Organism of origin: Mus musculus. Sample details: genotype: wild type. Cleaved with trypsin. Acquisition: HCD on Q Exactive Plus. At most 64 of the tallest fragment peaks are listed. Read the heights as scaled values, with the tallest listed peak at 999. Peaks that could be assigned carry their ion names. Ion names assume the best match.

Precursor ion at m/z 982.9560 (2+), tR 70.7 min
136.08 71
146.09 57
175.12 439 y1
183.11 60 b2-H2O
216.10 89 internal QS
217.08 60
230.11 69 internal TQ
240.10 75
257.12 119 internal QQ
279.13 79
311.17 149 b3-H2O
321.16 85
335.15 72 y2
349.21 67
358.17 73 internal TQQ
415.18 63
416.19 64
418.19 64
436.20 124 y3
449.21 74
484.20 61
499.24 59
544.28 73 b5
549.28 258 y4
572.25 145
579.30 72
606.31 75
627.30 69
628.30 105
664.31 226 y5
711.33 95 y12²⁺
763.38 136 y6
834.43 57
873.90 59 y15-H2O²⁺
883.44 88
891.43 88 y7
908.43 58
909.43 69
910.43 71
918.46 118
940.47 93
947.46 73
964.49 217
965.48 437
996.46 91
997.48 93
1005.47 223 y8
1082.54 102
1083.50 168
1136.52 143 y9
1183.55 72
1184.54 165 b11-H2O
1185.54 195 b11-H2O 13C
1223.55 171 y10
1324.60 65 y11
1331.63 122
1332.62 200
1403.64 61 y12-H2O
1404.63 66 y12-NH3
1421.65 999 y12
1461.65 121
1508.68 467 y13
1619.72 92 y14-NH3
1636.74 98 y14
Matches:
- VTQQSPTSMNQVN(deam)LTC(cam)R, secure, 99%
Modifications: deamidation on N13 and carbamidomethylation on C16
Precursor mass error: -6.0 ppm
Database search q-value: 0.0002
Measured neutral mass: 1963.897 Da
Order not fixed by the main ion series: V1-Q3